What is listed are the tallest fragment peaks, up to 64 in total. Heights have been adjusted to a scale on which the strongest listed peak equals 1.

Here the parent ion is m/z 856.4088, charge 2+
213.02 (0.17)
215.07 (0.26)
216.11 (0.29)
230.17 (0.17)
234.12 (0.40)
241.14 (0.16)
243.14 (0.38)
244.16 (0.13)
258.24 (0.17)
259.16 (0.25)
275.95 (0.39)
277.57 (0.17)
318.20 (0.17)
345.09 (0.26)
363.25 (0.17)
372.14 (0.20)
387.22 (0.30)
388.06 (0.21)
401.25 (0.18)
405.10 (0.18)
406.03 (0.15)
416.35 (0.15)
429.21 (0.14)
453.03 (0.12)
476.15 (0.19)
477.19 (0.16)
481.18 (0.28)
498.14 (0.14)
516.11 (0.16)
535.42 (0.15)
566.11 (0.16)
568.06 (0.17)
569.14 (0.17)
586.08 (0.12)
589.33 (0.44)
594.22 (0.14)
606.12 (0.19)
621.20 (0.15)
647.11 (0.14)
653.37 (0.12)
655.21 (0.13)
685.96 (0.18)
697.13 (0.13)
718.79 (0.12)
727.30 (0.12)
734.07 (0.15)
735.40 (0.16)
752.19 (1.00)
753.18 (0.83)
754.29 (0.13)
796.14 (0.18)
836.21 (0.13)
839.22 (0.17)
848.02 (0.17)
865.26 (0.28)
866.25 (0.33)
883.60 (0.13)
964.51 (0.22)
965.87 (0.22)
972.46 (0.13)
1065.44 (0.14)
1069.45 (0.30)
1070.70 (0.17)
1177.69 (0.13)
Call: LEEM[Oxidation]QSILPSYEEK (prob. 99%)
Mods: oxidation on M4
Formula: C74H118N16O28S
Calculated mass: 1710.8022 Da
Mass error: +0.5 ppm
Order taken from the database: L1-E2, M4-Q5, E13-K14
Annotated peaks: 275.95 = y2 +EK; 405.10 = y3 +E; 568.06 = y4 +Y; 655.21 = y5 +S; 752.19 = y6 +P; 865.26 = y7 +L; 1065.44 = y9 +SI; 243.14 = b2 +LE; 372.14 = b3 +E; 647.11 = b5 +M[Oxidation]Q; 734.07 = b6 +S; 215.07 = a2

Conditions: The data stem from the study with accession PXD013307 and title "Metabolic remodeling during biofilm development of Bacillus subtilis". The sample comes from Bacillus subtilis subsp. subtilis NCIB 3610 = ATCC 6051 = DSM 10. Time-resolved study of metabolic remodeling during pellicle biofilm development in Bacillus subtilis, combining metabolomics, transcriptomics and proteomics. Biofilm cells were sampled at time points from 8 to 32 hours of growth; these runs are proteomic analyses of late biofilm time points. Conditions of this sample: strain: NCIB 3610; material: pellicle biofilm cells; time: 28 h. Enzyme: trypsin. Ions fragmented via HCD. Expect fragment mass errors of up to 0.5 m/z.